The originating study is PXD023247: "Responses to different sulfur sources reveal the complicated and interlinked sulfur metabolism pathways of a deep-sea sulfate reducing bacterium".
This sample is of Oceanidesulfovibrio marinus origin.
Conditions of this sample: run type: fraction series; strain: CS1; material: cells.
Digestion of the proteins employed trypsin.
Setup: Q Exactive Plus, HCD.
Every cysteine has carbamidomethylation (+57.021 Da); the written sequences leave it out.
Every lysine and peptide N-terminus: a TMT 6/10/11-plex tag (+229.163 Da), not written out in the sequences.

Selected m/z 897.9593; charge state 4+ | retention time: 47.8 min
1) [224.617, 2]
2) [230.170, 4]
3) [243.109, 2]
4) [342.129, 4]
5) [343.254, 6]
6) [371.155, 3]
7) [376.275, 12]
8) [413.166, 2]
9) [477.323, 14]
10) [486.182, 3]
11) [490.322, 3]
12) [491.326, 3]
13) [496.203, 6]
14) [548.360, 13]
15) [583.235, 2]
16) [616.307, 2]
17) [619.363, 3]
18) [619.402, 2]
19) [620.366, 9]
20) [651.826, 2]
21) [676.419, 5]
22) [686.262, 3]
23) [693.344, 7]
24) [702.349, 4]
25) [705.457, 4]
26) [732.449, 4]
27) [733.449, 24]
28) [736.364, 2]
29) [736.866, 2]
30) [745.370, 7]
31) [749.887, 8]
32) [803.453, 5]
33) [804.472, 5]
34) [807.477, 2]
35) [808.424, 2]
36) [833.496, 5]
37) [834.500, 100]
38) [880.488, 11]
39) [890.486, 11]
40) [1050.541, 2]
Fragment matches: 376.275 y1; 477.323 y2; 548.360 y3; 619.402 y4; 676.419 y5; 804.472 y7; 745.370 y14^2+; 803.453 b5; 890.486 b6; 736.364 y14-18^2+; 342.129 int PDE; 371.155 int PGTD; 413.166 int PDEA; 486.182 int PGTDD; 230.170 cleaved tag; 736.866 y14-18^2+ iso1
Top candidate: ALM[+15.9949]ELSPDEATLVLENQPGTDDAEAGGAATK, 0.90
Chemical formula: C146[13C]8H252N36[15N]2O57S; Error: +4.5 ppm; Bond coverage: 9 of 30; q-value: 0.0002; Order taken from the database: A1-L5, P7-Q17, P18-E24, A25-G26